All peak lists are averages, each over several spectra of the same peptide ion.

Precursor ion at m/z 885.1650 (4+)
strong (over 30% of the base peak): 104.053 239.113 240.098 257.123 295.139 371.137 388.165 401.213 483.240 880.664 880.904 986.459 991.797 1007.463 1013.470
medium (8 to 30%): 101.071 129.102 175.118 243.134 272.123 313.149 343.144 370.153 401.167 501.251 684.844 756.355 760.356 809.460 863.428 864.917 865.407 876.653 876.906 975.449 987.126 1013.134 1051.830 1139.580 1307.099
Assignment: QQMLPNTNGGMLNSNRNPDSSLNQQHM[+15.9949]LPER
Confidence: 50%
Also possible: QQMLPNTNGGM[+15.9949]LNSNRNPDSSLNQQHMLPER (10%); anything else (40%)
The peaks do not settle the modification site.
Peaks accounted for, assuming the first:
y1+ +R	175.118
y3+ +PE	401.213
y11++	684.844
y27+++	1013.134
b2+ +QQ	257.123
b3+ +M	388.165
b4+ +L	501.251
b2-H2O+	239.113
b2-NH3+	240.098
b3-H2O+	370.153
b3-NH3+	371.137
b4-H2O+	483.240
b18-H2O++	975.449
a1+	101.071
precursor-H2O++++	880.664
precursor-NH3++++	880.904
internal PNT-H2O	295.139
internal PNT	313.149
immonium M	104.053

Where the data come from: In terms of species, the sample is from Escherichia coli. Fragmented using HCD.